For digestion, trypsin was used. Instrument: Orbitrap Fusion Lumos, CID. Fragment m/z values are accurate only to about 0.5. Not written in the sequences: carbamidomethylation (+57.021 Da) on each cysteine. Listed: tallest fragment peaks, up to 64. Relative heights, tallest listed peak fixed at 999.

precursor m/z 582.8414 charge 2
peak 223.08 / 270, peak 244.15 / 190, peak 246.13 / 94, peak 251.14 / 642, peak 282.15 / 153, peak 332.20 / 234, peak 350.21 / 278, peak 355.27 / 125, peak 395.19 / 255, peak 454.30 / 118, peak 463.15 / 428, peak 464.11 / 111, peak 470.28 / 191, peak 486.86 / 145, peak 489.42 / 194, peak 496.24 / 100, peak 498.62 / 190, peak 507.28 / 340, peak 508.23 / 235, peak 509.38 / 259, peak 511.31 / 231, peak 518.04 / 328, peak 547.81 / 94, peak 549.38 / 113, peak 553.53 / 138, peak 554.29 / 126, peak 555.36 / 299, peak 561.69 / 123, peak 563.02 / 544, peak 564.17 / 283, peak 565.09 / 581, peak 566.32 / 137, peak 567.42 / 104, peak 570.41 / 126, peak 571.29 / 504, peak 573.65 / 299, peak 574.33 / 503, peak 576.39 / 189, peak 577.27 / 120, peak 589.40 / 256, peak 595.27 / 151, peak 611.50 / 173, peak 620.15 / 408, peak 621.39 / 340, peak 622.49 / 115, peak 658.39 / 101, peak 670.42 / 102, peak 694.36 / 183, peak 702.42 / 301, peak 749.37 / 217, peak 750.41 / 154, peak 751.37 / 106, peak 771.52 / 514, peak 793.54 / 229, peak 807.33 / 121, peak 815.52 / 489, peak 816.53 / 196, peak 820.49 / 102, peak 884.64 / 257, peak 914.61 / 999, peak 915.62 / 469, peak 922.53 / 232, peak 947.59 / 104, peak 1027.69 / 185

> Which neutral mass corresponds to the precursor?
A neutral mass of 1163.668 Da follows from (m/z − 1.00728) × 2.

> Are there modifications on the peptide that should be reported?
No.

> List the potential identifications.
HLVLLANGEAK (prob. 99%)

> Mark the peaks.
y6 (589.40); y7 (702.42); y8 (815.52); y9 (914.61); y10 (1027.69); b2 (251.14); b3 (350.21); b5 (576.39); b9 (947.59); b3-18 (332.20); a2 (223.08); precursor-18(2+) (574.33); y8 13C (816.53); y9 13C (915.62)

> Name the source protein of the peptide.
Glucosamine-6-phosphate deaminase (nagB, U1EUA6), residues 192 to 202.

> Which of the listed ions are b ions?
b2, b3, b5 and b9.

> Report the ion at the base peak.
The peak at m/z 914.61 belongs to y9, i.e. the last 9 residues (VLLANGEAK), charge 1+.

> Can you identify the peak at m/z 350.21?
What appears at m/z 350.21 is b3, namely the first 3 residues (HLV), charge 1+.